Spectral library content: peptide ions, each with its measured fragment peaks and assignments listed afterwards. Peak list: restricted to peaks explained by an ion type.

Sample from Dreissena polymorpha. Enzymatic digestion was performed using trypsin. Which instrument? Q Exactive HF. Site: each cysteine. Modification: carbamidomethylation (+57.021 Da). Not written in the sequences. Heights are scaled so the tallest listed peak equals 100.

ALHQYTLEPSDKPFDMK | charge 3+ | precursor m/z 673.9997
<peaks>
147.1129/74 (y1)
157.1335/17 (a2)
278.1527/100 (y2)
300.1201/17 (internal-PSD)
304.1773/27 (b3-H2O)
322.1869/56 (b3)
360.1541/53 (internal-PFD)
393.1801/20 (y3)
428.2156/27 (internal-PSDK)
450.2429/43 (b4)
488.2528/10 (internal-DKPF)
532.7572/25 (y9(2+))
613.3102/29 (b5)
637.2999/85 (y5)
696.3469/43 (b6-H2O)
714.3596/34 (b6)
765.4015/20 (y6)
809.4343/25 (b7-H2O)
827.4405/27 (b7)
880.4294/25 (y7)
956.4828/24 (b8)
967.4635/30 (y8)
1064.5045/72 (y9)
</peaks>
Probability: 99%

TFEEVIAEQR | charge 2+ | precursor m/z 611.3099
<peaks>
86.0969/54 (imm(L/I))
101.0714/13 (imm(Q))
102.0551/12 (imm(E))
112.0868/3 (imm(R-NH3))
120.0809/50 (imm(F))
158.0928/7 (y1-NH3)
175.1189/32 (y1)
221.1283/100 (a2)
241.0806/3 (internal-EE-H2O)
249.1238/32 (b2)
259.0913/12 (internal-EE)
277.1175/9 (internal-FE)
286.1501/8 (y2-NH3)
303.1773/20 (y2)
358.1600/5 (internal-EEV)
360.1547/6 (b3-H2O)
378.1668/9 (b3)
406.1629/3 (internal-FEE)
432.2207/6 (y3)
503.2572/29 (y4)
507.2126/3 (b4)
616.3430/36 (y5)
715.4094/25 (y6)
844.4527/21 (y7)
955.4882/3 (y8-H2O)
973.4956/39 (y8)
</peaks>
Probability: 99%

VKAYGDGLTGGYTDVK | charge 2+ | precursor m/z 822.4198
<peaks>
129.1024/100 (y1-H2O)
130.0858/7 (y1-NH3)
136.0752/10 (imm(Y))
147.1125/15 (y1)
200.1385/2 (internal-KA)
228.1708/22 (b2)
246.1815/22 (y2)
281.1972/4 (b3-H2O)
299.2085/15 (b3)
361.2072/2 (y3)
363.2003/3 (internal-KAY)
462.2570/9 (y4)
634.3204/2 (b6)
682.3441/3 (y6)
739.3654/15 (y7)
740.3589/4 (b15-H2O(2+))
772.8870/4 (y15(2+))
804.4336/2 (b8)
840.4122/14 (y8)
1010.5093/20 (y10)
1125.5422/4 (y11)
1182.5677/22 (b12)
1345.6196/18 (y13)
1398.6489/12 (b14)
1416.6754/22 (y14)
</peaks>
Probability: 99%

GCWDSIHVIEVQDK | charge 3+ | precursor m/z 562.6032
<peaks>
129.1023/95 (y1-H2O)
130.0866/37 (y1-NH3)
133.0428/7 (imm(C(cam)))
147.1129/59 (y1)
159.0916/100 (imm(W))
173.1281/20 (internal-SI-CO)
185.1651/16 (internal-VI-CO)
190.0651/30 (a2)
201.1232/29 (internal-SI)
209.1403/18 (internal-HV-CO)
213.1605/8 (internal-VI)
215.1397/28 (internal-IE-CO)
218.0593/49 (b2)
229.1169/8 (internal-EV)
237.1347/22 (internal-HV)
243.1343/20 (internal-IE)
244.1302/9 (y2-H2O)
262.1403/32 (y2)
302.1111/15 (internal-WD)
338.1811/14 (internal-SIH)
371.1377/10 (internal-WDS-H2O)
372.1871/16 (y3-H2O)
373.1733/29 (y3-NH3)
389.1454/23 (internal-WDS)
390.1993/8 (y3)
479.2625/9 (internal-HVIE)
484.2684/30 (y8(2+))
489.2673/32 (y4)
618.3103/17 (y5)
641.8356/10 (y11(2+))
731.3914/65 (y6)
830.4622/45 (y7)
967.5142/35 (y8)
</peaks>
Probability: 99%